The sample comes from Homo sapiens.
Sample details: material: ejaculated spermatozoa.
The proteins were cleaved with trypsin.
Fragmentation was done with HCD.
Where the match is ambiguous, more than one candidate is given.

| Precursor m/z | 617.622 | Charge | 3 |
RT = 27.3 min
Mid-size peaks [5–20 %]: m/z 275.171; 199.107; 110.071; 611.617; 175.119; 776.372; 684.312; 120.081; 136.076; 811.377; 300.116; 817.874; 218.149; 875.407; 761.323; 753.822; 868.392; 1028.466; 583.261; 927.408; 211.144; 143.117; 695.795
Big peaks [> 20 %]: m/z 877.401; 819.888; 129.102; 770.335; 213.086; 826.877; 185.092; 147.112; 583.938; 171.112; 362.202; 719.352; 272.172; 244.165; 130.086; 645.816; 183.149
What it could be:
  PDSNFAERSEEQVSGAK - secure, 99%
Mods: none
Elemental formula: C76H119N23O31
Theoretical neutral mass: 1849.8442 Da
Taxon: Homo sapiens
Order not fixed by the main ion series: A6-Q12
What each peak is:
| m/z | ion |
|---|---|
| 120.081 | Imm-F |
| 129.102 | y1-H2O |
| 130.086 | y1-NH3 |
| 147.112 | y1 |
| 185.092 | a2 |
| 213.086 | b2 |
| 218.149 | y2 |
| 275.171 | y3 |
| 300.116 | b3 |
| 362.202 | y4 |
| 611.617 | parent-H2O 3+ |
| 645.816 | y12 2+ |
| 695.795 | b12 2+ |
| 719.352 | y13 2+ |
| 776.372 | y14 2+ |
| 811.377 | y15-NH3 2+ |
| 819.888 | y15 2+ |
| 868.392 | y16-H2O 2+ |
| 877.401 | y16 2+ |